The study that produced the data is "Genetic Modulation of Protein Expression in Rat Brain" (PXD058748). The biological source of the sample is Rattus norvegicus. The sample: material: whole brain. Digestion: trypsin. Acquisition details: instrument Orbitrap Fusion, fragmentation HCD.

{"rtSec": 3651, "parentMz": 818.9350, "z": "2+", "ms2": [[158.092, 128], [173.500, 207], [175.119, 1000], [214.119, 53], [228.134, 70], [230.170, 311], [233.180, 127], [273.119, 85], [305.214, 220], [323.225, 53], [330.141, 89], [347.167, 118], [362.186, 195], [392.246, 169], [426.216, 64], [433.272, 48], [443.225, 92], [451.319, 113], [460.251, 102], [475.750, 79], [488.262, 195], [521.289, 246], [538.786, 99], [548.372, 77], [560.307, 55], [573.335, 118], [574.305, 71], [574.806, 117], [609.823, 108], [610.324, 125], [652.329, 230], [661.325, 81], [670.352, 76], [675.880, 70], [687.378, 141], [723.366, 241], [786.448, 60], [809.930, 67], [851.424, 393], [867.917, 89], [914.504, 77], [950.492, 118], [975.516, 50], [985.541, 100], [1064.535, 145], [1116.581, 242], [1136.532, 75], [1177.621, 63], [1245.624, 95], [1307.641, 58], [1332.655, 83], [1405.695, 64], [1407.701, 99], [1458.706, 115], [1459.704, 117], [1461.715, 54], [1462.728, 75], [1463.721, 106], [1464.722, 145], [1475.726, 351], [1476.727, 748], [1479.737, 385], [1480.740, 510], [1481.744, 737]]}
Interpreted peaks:
y1: 175.119
b5: 851.424
b2: 521.289
y10: 1116.581
b4: 723.366
b3: 652.329
cleaved tag: 305.214
b1: 392.246
b7: 1064.535
y6: 687.378
y1-17: 158.092
y5: 573.335
y3: 347.167
b6: 950.492
y4: 460.251
y9: 985.541
y11: 1245.624
y4-17: 443.225
y3-17: 330.141
y2-17: 273.119
y8: 914.504
y6-17: 670.352
int QV: 228.134
prec-18^2: 809.930
b8: 1177.621
y7: 786.448
int VN: 214.119
Call: (+304.21)-SEMAQVNLLGDR
Estimated confidence: almost certain
Mods: a TMTpro tag on the N-terminus; Elemental formula: C62[13C]7H118N18[15N]2O23S; Mass error: -1.3 ppm; Share of listed intensity explained: 43%; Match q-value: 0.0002; Taxon: Rattus norvegicus; Order not shown by the fragments: G10-D11